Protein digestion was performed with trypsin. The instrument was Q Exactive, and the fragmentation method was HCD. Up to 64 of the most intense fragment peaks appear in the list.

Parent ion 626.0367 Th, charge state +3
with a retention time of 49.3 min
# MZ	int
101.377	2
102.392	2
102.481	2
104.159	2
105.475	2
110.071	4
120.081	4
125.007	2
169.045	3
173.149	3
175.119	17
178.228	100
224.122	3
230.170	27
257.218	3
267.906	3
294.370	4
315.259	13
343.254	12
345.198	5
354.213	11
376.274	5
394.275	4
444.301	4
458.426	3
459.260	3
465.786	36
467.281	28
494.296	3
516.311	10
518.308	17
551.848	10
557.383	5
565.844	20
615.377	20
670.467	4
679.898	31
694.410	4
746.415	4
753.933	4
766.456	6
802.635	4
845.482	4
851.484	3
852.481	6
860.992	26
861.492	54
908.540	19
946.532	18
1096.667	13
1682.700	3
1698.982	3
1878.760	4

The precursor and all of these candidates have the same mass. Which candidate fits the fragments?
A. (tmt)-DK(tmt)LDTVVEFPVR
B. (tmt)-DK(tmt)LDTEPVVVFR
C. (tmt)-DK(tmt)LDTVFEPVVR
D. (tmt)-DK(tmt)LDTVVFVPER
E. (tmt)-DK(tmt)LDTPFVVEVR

Choice A, (tmt)-DK(tmt)LDTVVEFPVR. Matching the b and y ions to the spectrum gives 13 for A, 8 for B, 10 for C, 11 for D and 8 for E.

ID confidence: secure
Peak annotations: {"b4++": 465.786, "b8++": 679.898, "tag ion": 230.170, "b6++": 565.844, "b7++": 615.377, "y8": 946.532, "y4": 518.308, "y1": 175.119, "y3-NH3": 354.213, "b5++": 516.311, "y11++": 766.456, "b1": 345.198, "y7": 845.482, "F immonium": 120.081, "y6": 746.415, "b11++": 851.484}